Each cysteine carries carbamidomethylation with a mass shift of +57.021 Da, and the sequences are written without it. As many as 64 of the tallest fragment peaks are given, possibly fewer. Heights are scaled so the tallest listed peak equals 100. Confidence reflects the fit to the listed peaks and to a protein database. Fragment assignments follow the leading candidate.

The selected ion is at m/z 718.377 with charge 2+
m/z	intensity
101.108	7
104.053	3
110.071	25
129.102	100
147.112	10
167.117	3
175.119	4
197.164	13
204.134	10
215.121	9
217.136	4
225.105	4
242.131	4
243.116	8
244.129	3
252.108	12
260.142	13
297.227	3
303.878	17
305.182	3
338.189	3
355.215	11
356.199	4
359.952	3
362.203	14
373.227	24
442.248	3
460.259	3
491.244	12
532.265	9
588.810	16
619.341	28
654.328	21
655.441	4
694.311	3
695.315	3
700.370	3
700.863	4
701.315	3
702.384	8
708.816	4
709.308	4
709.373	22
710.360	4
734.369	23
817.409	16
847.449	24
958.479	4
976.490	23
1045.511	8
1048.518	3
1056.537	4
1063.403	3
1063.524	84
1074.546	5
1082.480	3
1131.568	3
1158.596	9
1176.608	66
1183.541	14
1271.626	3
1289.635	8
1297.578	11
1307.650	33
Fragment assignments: a1+ at 101.108; immonium M at 104.053; y1-H2O+ at 129.102; y1+ at 147.112; y2+ at 204.134; b2-H2O+ at 242.131; b2-NH3+ at 243.116; int DK at 244.129; b2+ at 260.142; y3+ at 305.182; b3-H2O+ at 355.215; b3-NH3+ at 356.199; y4+ at 362.203; b3+ at 373.227; b4-H2O+ at 442.248; b4+ at 460.259; y5+ at 491.244; y10++ at 532.265; y11++ at 588.810; y6+ at 619.341; y12++ at 654.328; b6+ at 702.384; precursor-H2O++ at 709.373; y7+ at 734.369; b7+ at 817.409; y8+ at 847.449; y9-H2O+ at 958.479; y9+ at 976.490; y10-H2O+ at 1045.511; b9-H2O+ at 1056.537; y10+ at 1063.524; b9+ at 1074.546; b10+ at 1131.568; y11-H2O+ at 1158.596; y11+ at 1176.608; b12-H2O+ at 1271.626; b12+ at 1289.635; y12+ at 1307.650
Call: KMISEIDKEGTGK 99%
Modified residues: none
Monoisotopic mass: 1434.7388 Da
Share of listed intensity explained: 80%
Protein match: Centrin-2 (CETN2, P41208)
Protein positions: 71-83
Measured neutral mass: 1434.739 Da
Order taken from the database: none

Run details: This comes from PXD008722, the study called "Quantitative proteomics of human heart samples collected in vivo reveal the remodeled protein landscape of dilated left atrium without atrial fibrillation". The sample was taken from Homo sapiens. Recorded for this sample: material: right atrium biopsy; clinical group: mitral valve regurgitation; fraction: 4. The proteins were cleaved with trypsin. Acquired on Q Exactive with HCD.